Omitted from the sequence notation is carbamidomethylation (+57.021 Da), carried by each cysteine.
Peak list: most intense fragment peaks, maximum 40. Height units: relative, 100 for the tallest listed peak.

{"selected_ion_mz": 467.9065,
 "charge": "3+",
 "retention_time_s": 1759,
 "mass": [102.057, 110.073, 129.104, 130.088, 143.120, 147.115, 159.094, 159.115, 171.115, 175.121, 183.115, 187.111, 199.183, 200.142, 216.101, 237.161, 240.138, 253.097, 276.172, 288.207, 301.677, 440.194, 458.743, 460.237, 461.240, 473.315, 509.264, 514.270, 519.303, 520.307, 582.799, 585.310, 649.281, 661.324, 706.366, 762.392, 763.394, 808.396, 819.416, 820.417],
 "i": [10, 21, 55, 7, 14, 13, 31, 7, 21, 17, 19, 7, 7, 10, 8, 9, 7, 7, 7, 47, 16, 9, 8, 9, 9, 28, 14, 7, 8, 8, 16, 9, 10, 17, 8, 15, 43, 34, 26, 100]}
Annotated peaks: 147.115 (y1 +K), 473.315 (y4 +PTK), 237.161 (y4(2+)), 130.088 (y1-NH3), 102.057 (a1), 110.073 (imm. H), 159.094 (imm. W)
Plausible peptides: {"EM[+15.9949]HEVTWPTKK": "60%"}
Observed mass: 1400.698 Da

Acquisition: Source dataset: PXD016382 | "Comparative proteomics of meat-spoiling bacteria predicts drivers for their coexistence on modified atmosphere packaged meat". The sample: material: bacterial cells; medium: meat simulation medium; time: exponential growth phase. The protein sample was treated with trypsin for digestion. Note that the data were acquired on Q Exactive HF-X with HCD fragmentation.